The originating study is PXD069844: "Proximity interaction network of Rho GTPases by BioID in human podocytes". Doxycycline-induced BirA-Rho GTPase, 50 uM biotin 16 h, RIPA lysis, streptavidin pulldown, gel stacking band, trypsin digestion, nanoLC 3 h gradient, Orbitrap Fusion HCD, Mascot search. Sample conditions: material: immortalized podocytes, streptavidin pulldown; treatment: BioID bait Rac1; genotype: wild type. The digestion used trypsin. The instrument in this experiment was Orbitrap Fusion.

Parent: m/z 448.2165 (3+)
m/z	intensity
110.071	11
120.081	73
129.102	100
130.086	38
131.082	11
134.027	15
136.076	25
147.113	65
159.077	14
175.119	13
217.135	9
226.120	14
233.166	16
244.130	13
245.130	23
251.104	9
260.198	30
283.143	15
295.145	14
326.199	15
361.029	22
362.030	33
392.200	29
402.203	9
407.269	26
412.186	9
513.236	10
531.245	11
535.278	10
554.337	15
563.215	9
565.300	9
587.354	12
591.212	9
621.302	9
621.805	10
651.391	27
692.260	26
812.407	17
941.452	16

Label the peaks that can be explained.
147.113 y1 | 260.198 y2 | 407.269 y3 | 554.337 y4 | 651.391 y5 | 326.199 y5^2+ | 812.407 y6 | 941.452 y7 | 535.278 y8^2+ | 621.302 y10^2+ | 159.077 b2 | 402.203 b4 | 531.245 b5 | 692.260 b6 | 129.102 y1-H2O | 130.086 y1-NH3 | 513.236 b5-H2O | 131.082 a2 | 217.135 internal PF-CO | 244.130 internal DK | 245.130 internal PF | 295.145 internal FF | 392.200 internal PFF | 120.081 imm. F | 621.805 y10^2+ M+1

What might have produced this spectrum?
1. TGDKEC[Carboxymethyl]PFFIK [very high, 99%]

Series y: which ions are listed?
y1, y2, y3, y4, y5, y6, y7, y8 and y10.

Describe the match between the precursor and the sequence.
Error +0.1 ppm vs. calculated m/z 448.2164.

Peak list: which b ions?
b2, b4, b5 and b6.